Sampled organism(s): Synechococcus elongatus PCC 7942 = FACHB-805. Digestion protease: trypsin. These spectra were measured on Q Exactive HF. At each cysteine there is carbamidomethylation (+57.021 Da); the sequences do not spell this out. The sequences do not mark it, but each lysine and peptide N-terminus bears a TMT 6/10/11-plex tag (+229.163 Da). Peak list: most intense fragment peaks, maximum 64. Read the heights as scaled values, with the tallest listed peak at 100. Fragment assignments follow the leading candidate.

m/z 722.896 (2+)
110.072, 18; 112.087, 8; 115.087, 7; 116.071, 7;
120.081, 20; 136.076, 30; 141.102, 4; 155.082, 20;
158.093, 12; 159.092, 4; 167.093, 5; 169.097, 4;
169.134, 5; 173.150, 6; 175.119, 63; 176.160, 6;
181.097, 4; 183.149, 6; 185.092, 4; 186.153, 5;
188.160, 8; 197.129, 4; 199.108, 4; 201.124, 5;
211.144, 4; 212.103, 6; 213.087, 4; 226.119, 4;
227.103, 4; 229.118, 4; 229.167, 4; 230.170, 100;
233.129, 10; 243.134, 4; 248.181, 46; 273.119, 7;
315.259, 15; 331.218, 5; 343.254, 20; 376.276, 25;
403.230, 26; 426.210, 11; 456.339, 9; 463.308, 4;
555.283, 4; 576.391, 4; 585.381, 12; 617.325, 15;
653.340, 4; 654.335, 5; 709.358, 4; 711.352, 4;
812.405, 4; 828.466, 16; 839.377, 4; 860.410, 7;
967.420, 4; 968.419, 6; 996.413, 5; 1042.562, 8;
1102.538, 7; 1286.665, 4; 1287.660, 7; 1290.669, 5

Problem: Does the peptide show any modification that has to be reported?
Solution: Nope.

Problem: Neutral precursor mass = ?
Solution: Using (m/z − 1.00728) × 2, the mass is 1443.777 Da.

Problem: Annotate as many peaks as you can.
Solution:
m/z 175.119: y1
m/z 403.230: y3
m/z 617.325: y5
m/z 860.410: y8
m/z 1102.538: y10
m/z 343.254: b1
m/z 456.339: b2
m/z 585.381: b3
m/z 828.466: b6
m/z 1042.562: b8
m/z 158.093: y1-NH3
m/z 273.119: y2-NH3
m/z 315.259: a1
m/z 112.087: immonium R-NH3
m/z 230.170: intact tag

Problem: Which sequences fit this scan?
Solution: ILEAGDVDLDR
Posterior probability: 99%
Competing matches: none

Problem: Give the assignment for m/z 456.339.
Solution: The peak at m/z 456.339 is assigned to b2, which represents the first 2 residues (IL), charge 1+.

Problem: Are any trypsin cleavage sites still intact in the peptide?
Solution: Missed cleavages: none.